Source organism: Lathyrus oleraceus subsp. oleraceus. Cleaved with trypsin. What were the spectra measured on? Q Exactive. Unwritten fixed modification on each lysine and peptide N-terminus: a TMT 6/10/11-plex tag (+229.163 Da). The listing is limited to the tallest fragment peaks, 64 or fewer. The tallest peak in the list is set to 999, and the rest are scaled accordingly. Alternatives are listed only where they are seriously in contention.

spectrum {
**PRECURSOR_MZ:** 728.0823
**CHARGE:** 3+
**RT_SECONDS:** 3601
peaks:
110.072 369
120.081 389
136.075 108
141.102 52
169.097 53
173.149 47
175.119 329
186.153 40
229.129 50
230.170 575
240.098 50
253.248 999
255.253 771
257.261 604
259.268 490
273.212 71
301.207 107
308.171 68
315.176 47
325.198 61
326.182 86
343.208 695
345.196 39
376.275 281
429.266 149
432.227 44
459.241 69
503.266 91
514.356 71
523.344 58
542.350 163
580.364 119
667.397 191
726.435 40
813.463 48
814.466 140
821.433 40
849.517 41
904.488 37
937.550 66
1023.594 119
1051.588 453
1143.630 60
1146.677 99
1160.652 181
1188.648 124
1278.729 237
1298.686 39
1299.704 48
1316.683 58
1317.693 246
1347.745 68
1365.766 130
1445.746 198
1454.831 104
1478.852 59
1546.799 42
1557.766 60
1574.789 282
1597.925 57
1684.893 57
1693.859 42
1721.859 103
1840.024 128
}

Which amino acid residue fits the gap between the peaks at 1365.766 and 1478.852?
The residue matching the gap of 113.086 is leucine or isoleucine (L/I), residue mass 113.084.

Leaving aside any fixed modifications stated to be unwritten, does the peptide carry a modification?
No.

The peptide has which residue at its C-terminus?
It is arginine (R).

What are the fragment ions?
175.12: y1 +R, 343.21: y3 +PA, 904.49: y8, 1316.68: y12, 301.21: b1 +A, 429.27: b2 +Q, 542.35: b3 +L, 1278.73: b10, 1365.77: b11 +S, 1478.85: b12 +L, 813.46: b13 2+ +F, 1840.02: b15 +VD, 229.13: y2-NH3, 325.20: y3-H2O, 326.18: y3-NH3, 849.52: b6-NH3, 1146.68: b9-NH3, 1347.75: b11-H2O, 273.21: a1, 514.36: a3, 120.08: immonium F, 230.17: cleaved tag

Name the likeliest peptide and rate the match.
1) AQLPARPTVDSLFVDPAR [firm, 99%]

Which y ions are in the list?
y1, y3, y8 and y12.

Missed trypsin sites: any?
Zero missed sites.

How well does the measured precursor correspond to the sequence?
Calculation gives m/z 728.0776, hence an error of +6.5 ppm.